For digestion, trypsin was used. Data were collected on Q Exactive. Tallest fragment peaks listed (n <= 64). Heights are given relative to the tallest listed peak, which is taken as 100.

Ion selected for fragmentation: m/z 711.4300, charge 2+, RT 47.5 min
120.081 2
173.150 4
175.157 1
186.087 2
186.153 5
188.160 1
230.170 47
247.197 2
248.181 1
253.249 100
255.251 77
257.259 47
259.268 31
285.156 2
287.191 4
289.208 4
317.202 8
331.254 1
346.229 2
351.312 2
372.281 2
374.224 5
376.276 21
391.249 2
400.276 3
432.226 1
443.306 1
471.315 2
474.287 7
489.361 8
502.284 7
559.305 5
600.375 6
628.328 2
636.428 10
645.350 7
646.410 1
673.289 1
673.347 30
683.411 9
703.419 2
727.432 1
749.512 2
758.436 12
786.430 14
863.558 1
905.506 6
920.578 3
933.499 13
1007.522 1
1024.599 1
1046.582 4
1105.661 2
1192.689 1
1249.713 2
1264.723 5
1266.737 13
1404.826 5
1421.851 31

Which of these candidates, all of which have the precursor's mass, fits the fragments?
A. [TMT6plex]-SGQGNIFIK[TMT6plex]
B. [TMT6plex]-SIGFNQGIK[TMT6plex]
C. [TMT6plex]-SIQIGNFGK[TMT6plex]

The answer is [TMT6plex]-SGQGNIFIK[TMT6plex], option A.

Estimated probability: 0.99
Matched peaks: y1 (376.276), y2 (489.361), y3 (636.428), y4 (749.512), y5 (863.558), y6 (920.578), y8 (1105.661), b1 (317.202), b2 (374.224), b3 (502.284), b4 (559.305), b5 (673.347), b6 (786.430), b7 (933.499), b8 (1046.582), a1 (289.208), a2 (346.229), a3 (474.287), a5 (645.350), a6 (758.436), a7 (905.506), precursor (1421.851), int(GNI) (285.156), int(GNIF) (432.226), Imm-F (120.081), whole tag (230.170)